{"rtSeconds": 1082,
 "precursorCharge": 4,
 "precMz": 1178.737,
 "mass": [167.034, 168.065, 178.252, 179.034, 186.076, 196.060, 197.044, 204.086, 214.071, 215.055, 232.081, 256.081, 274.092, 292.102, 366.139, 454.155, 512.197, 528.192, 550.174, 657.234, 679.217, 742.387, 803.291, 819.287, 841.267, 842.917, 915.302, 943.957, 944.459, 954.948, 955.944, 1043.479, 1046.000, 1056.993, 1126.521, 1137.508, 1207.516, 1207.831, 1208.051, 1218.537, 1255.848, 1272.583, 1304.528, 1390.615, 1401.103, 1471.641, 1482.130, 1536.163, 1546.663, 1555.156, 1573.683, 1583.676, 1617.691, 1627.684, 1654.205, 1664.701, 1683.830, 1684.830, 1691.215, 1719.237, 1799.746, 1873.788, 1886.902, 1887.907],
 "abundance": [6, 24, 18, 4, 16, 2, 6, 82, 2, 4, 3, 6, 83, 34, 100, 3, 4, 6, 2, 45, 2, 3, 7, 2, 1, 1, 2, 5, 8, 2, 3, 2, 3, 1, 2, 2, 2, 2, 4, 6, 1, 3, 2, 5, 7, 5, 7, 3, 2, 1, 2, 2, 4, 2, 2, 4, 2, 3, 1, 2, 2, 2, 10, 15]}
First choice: LANLTQGEDQYYLR carrying about 3026 Da of N-glycan of unsettled composition, taking the precursor as the M+2 isotope peak 0.90
Assigned peaks: HexNAc-2H2O = 168.065; HexNAc-H2O = 186.076; HexNAc = 204.086; HexHexNAc = 366.139; HexHexNAcFuc = 512.197; Hex2HexNAc = 528.192; y5 = 742.387; Y1++ = 943.957; Y1++ 13C = 944.459; y8 = 1043.479; Y3++ = 1126.521; y10 = 1272.583; Y0 = 1683.830; Y0 13C = 1684.830; Y1 = 1886.902; Y1 13C = 1887.907

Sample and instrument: The sample originates from Homo sapiens. Recorded for this sample: material: blood plasma IgG; clinical group: healthy control. Proteins were digested with trypsin. Precursors were fragmented using HCD; instrument: Orbitrap Fusion Lumos.